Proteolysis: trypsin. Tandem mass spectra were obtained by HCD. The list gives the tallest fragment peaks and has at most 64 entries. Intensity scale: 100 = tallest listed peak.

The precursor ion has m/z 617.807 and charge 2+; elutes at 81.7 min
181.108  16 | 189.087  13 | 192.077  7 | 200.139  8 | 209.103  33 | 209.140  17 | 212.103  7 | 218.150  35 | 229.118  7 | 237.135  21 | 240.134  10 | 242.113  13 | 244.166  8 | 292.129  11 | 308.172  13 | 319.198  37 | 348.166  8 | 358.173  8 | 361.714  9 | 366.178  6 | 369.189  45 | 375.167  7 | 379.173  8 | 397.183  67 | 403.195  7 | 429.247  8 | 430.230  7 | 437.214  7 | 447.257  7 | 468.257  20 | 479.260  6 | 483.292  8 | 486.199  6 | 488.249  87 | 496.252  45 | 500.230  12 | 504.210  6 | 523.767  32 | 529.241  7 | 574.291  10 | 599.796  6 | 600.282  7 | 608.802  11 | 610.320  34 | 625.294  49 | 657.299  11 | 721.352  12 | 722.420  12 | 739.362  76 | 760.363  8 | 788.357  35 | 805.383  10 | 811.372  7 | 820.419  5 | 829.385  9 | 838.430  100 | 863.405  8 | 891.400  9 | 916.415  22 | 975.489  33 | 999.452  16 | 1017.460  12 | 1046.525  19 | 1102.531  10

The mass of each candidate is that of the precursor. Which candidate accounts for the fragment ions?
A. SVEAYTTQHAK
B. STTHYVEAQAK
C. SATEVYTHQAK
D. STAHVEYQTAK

D
How many b and y ions match? 3 for A, 6 for B, 5 for C and 18 for D.

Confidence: confident
Labelled peaks:
mz,ion
218.150,y(2)
319.198,y(3)
447.257,y(4)
610.320,y(5)
739.362,y(6)
838.430,y(7)
975.489,y(8)
488.249,y(8)++
1046.525,y(9)
523.767,y(9)++
574.291,y(10)++
189.087,b(2)
397.183,b(4)
496.252,b(5)
625.294,b(6)
788.357,b(7)
916.415,b(8)
1017.460,b(9)
200.139,y(2)-H2O
429.247,y(4)-H2O
430.230,y(4)-NH3
721.352,y(6)-H2O
820.419,y(7)-H2O
242.113,b(3)-H2O
379.173,b(4)-H2O
999.452,b(9)-H2O
500.230,b(9)-H2O++
369.189,a(4)
468.257,a(5)
760.363,a(7)
608.802,p-H2O++
181.108,int(AH-CO)
209.103,int(AH)
209.140,int(HV-CO)
229.118,int(VE)
237.135,int(HV)
292.129,int(YQ)
308.172,int(AHV)
348.166,int(HVE-H2O)
366.178,int(HVE)
437.214,int(AHVE)
529.241,int(HVEY)